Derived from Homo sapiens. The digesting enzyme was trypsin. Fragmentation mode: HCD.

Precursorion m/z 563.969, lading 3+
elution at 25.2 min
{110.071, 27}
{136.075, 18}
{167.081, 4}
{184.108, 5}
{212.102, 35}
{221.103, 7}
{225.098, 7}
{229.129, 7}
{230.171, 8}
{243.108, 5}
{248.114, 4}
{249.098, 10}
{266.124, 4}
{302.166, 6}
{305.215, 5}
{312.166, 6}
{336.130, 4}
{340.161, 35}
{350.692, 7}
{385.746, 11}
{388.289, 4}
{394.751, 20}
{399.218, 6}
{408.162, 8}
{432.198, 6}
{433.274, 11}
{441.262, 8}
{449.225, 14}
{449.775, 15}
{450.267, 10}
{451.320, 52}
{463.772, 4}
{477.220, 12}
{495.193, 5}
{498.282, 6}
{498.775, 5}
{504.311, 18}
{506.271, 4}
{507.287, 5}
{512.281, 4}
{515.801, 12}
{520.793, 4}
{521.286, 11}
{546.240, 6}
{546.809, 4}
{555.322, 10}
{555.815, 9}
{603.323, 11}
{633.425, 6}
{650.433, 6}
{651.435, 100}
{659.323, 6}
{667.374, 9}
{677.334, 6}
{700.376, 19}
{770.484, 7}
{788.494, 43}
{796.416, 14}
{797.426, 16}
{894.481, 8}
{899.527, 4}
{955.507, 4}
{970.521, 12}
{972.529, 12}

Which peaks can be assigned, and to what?
506.271	y4+
603.323	y5+
302.166	y5++
700.376	y6+
350.692	y6++
797.426	y7+
399.218	y7++
894.481	y8+
433.274	b1+
504.311	b2+
667.374	b3+
796.416	b4+
136.075	Imm-Y
305.215	intact tag

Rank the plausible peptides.
(tmtpro)-QAYEPPPPPAYR
Confidence in the match: 99%

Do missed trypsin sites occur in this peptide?
Zero.